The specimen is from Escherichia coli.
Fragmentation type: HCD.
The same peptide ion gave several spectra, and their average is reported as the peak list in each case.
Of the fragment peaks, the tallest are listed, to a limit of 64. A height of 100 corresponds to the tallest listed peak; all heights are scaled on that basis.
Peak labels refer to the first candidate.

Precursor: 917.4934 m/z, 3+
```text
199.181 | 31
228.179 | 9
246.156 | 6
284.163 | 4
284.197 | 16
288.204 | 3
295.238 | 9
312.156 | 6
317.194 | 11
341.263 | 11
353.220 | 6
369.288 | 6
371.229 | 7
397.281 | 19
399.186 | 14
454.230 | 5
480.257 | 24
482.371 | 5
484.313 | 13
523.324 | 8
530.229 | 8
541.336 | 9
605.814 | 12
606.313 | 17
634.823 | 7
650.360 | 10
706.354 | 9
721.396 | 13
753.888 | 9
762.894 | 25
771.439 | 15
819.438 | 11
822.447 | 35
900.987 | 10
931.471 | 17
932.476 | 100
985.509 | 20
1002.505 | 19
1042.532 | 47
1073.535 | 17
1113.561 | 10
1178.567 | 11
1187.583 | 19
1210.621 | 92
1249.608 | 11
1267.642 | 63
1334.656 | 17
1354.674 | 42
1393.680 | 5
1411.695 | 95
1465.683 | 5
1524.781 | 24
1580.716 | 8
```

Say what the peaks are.
246.156: y2
284.197: int ILG
317.194: y3
371.229: int ILGS
397.281: int LILG
480.257: y4
605.814: y12^2+
606.313: y12^2+ isotope
650.360: y6
706.354: y15^2+
721.396: y7
753.888: y16-18^2+
762.894: y16^2+
822.447: y8
985.509: y9
1042.532: y10
1113.561: y11
1210.621: y12
1267.642: y13
1354.674: y14
1393.680: y15-18
1411.695: y15
1524.781: y16

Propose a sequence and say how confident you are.
M[+15.9949]GTTKHSKLLILGSGPAGYTAAVYAAR
Match probability: 0.98